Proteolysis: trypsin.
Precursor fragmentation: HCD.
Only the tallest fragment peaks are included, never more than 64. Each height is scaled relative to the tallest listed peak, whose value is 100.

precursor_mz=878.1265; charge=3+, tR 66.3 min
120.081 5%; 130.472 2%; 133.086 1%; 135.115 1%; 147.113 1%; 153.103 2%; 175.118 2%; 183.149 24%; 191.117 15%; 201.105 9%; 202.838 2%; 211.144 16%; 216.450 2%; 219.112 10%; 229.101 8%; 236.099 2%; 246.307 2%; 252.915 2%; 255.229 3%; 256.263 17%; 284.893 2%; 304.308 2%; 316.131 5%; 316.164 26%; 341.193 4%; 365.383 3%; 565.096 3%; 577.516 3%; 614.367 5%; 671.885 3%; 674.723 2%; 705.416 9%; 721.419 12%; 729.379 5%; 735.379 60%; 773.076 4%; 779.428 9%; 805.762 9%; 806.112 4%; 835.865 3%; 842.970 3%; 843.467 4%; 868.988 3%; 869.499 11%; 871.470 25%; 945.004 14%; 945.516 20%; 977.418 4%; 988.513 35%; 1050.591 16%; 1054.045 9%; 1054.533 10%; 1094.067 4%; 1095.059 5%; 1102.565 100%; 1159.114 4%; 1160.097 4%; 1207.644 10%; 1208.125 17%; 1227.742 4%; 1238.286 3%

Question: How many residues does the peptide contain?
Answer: Residues: 25.

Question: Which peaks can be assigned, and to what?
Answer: 175.118: y1 | 1227.742: y12 | 614.367: y12^2+ | 671.885: y13^2+ | 721.419: y14^2+ | 842.970: y16^2+ | 871.470: y17^2+ | 945.004: y18^2+ | 988.513: y19^2+ | 1054.045: y20^2+ | 1102.565: y21^2+ | 1159.114: y22^2+ | 773.076: y22^3+ | 1207.644: y23^2+ | 219.112: b2 | 316.164: b3 | 1094.067: y21-NH3^2+ | 201.105: b2-H2O | 191.117: a2 | 183.149: internal-PL-CO | 211.144: internal-PL | 229.101: internal-PM | 316.131: internal-PMS | 120.081: immonium F | 843.467: y16^2+ isotope

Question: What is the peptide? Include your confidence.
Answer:
1. AFPLPMSFGQDVDAAVGAALVMLRR (prob. 99%)